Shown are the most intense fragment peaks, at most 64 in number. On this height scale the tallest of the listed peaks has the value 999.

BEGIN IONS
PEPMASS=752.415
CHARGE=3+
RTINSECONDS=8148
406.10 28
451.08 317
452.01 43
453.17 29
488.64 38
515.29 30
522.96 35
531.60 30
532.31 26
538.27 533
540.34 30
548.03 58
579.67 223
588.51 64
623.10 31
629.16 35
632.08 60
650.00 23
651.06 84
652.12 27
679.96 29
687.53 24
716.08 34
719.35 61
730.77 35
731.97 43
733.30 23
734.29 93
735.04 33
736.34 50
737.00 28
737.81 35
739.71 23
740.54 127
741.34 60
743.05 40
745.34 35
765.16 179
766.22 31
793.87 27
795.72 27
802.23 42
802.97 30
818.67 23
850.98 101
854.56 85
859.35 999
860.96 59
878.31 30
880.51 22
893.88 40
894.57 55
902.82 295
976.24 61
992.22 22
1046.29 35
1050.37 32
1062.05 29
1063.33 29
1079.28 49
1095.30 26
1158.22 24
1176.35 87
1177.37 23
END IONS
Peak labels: y1 (451.08); y2 (538.27); y3 (651.06); y4 (765.16); y5 (878.31); y7 (1079.28); y11 2+ (733.30); b6 (976.24); b7 (1063.33); b8 (1176.35); b13 2+ (859.35); b14 2+ (902.82); b8-H2O 2+ (579.67); y1 isotope (452.01); y3 isotope (652.12); y4 isotope (766.22); b8 isotope (1177.37)
Suggested sequence: (tmtpro)-DLQEDASISNLNLSK(tmtpro)
Match confidence: very strong, 99%
PTMs: a TMTpro tag on the N-terminus and a TMTpro tag on K15
Monoisotopic mass: 2254.2302 Da
Matched intensity: 61%
Cleavages seen: 9 of 14
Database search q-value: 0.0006

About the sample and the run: This one is from Bacillus phage SPO1. Infected lysate plus ligand (200 µM) heated 48–58 °C; soluble fraction reduced, alkylated, precipitated, trypsin/LysC digested, TMTpro 16-plex labelled, pooled, high-pH fractionated (6); Orbitrap Eclipse with FAIMS, 180-min nanoLC, SPS-MS3 quantification. The sample: material: phage-infected cell lysate; extract: soluble protein after heat treatment (PISA); multiplexed conditions: buffer control, 3′3′-cGAMP 200 µM, 3′3′-cGG 200 µM; heat gradient 48–58 °C. Enzyme: trypsin. Peptides were fragmented with CID and the spectra were recorded on Orbitrap Eclipse. Fragment tolerance: 0.5 m/z.